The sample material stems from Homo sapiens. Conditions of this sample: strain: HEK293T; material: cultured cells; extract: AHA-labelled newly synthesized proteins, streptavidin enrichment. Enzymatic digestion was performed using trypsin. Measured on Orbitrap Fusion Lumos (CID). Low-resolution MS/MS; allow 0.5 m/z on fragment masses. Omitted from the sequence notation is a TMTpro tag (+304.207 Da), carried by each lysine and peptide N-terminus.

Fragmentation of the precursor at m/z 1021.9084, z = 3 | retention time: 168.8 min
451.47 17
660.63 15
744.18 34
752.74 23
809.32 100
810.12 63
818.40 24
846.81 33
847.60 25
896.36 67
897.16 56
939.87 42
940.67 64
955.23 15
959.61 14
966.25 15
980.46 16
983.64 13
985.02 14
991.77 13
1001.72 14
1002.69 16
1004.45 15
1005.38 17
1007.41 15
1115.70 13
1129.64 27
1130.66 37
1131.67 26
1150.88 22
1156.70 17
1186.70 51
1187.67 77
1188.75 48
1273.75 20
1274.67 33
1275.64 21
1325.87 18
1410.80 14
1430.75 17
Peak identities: 818.40 is y(8) | 1129.64 is y(11) | 1186.70 is y(12) | 1273.75 is y(13) | 846.81 is b(13)++ | 896.36 is b(14)++ | 939.87 is b(15)++ | 660.63 is y(6) or b(9)++
Candidate sequences:
1) LTPNISEFLTTIGVSGPLTASMIAVAR, probability 60%
Measured neutral mass: 3062.703 Da